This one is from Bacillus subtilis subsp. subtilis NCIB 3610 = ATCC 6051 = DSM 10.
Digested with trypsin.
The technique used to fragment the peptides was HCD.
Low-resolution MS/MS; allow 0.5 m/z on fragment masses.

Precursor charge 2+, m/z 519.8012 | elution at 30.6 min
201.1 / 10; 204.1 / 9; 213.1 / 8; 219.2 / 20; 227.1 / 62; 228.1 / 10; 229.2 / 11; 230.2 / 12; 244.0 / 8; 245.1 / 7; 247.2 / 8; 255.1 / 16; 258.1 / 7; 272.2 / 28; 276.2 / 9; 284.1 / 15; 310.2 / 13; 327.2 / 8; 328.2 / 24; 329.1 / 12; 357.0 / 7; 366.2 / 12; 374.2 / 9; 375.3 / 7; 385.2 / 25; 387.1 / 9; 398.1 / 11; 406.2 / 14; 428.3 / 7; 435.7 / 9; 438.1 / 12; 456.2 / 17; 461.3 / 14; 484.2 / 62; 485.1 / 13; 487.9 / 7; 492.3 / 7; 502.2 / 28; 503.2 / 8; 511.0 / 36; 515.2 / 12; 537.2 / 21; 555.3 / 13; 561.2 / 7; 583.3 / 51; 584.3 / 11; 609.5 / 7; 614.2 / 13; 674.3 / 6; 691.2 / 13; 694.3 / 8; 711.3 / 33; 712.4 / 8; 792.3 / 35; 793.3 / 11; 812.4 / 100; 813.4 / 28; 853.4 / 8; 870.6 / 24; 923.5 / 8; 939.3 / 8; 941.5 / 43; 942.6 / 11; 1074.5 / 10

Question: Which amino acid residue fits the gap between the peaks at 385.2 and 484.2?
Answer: gap=99.0; residue=valine (V); residue mass=99.1

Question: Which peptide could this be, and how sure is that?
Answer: PETQVVLPR
Chance of being right: 99%

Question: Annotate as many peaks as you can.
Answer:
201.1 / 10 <?>; 204.1 / 9 <?>; 213.1 / 8 <?>; 219.2 / 20 <?>; 227.1 / 62 <b2+>; 228.1 / 10 <?>; 229.2 / 11 <?>; 230.2 / 12 <?>; 244.0 / 8 <?>; 245.1 / 7 <?>; 247.2 / 8 <?>; 255.1 / 16 <y2-NH3+>; 258.1 / 7 <?>; 272.2 / 28 <y2+>; 276.2 / 9 <?>; 284.1 / 15 <?>; 310.2 / 13 <?>; 327.2 / 8 <?>; 328.2 / 24 <b3+>; 329.1 / 12 <?>; 357.0 / 7 <?>; 366.2 / 12 <?>; 374.2 / 9 <?>; 375.3 / 7 <?>; 385.2 / 25 <y3+>; 387.1 / 9 <?>; 398.1 / 11 <?>; 406.2 / 14 <?>; 428.3 / 7 <?>; 435.7 / 9 <?>; 438.1 / 12 <b4-H2O+>; 456.2 / 17 <b4+>; 461.3 / 14 <?>; 484.2 / 62 <y4+>; 485.1 / 13 <y4+ iso1>; 487.9 / 7 <?>; 492.3 / 7 <?>; 502.2 / 28 <?>; 503.2 / 8 <?>; 511.0 / 36 <prec-H2O++>; 515.2 / 12 <?>; 537.2 / 21 <b5-H2O+>; 555.3 / 13 <b5+>; 561.2 / 7 <?>; 583.3 / 51 <y5+>; 584.3 / 11 <y5+ iso1>; 609.5 / 7 <?>; 614.2 / 13 <?>; 674.3 / 6 <?>; 691.2 / 13 <?>; 694.3 / 8 <?>; 711.3 / 33 <y6+>; 712.4 / 8 <y6+ iso1>; 792.3 / 35 <?>; 793.3 / 11 <?>; 812.4 / 100 <y7+>; 813.4 / 28 <y7+ iso1>; 853.4 / 8 <?>; 870.6 / 24 <?>; 923.5 / 8 <y8-H2O+>; 939.3 / 8 <?>; 941.5 / 43 <y8+>; 942.6 / 11 <y8+ iso1>; 1074.5 / 10 <?>

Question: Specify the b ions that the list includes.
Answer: b2, b3, b4 and b5.

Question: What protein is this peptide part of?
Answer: Phosphoribosylamine--glycine ligase (purD, P12039), residues 291 to 299.

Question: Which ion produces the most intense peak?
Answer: m/z: 812.4 | Ion: y7+ | Description: the last 7 residues (TQVVLPR), charge 1+

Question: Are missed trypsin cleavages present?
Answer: Count: 0.